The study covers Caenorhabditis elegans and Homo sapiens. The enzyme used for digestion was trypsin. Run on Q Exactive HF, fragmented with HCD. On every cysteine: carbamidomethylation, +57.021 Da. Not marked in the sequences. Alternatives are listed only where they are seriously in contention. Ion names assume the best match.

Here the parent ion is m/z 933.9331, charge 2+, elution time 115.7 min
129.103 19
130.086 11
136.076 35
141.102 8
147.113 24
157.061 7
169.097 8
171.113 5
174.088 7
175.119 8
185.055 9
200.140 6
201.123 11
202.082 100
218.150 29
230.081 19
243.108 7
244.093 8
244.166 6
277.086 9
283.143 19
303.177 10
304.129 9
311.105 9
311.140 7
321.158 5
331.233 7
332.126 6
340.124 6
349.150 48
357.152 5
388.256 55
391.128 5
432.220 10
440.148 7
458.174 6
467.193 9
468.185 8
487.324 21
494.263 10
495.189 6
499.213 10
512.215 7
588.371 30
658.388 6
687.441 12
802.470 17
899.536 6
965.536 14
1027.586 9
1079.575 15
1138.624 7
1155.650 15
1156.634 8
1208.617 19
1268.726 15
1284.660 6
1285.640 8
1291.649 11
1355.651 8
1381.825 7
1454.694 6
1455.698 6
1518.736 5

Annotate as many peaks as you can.
b2 202.082 | y4 388.256 | b3 349.150 | imm(Y) 136.076 | y6 588.371 | y2 218.150 | y1 147.113 | y5 487.324 | y1-H2O 129.103 | int(FY-CO) 283.143 | y11 1208.617 | y8 802.470 | y10 1079.575 | y9 965.536 | y7 687.441 | y12-CH4SO 1291.649 | y2-NH3 201.123 | y1-NH3 130.086 | int(M(+15.99)E) 277.086 | int(YM(+15.99)) 311.105 | b2-NH3 185.055 | y12 1355.651 | int(YM(+15.99)E) 440.148 | b4 512.215 | a2 174.088 | y3 331.233 | int(FY) 311.140 | y2-H2O 200.140 | b4-NH3 495.189 | int(FYM(+15.99)) 458.174 | b3-NH3 332.126 | int(GL) 171.113 | a3 321.158 | int(M(+15.99)EN) 391.128

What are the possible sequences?
SNFYM(+15.99)ENYDVTVGLAK
Reliability: very strong
Probable second peptide in the scan: ENNQLLQQQILLEQR/2 at m/z 934.01, with y1 175.119 | b2 244.093 | y2 303.177 | y3 432.220 | y5 658.388 | y7 899.536 | y8 1027.586 | y9 1155.650 | y10 1268.726 | y11 1381.825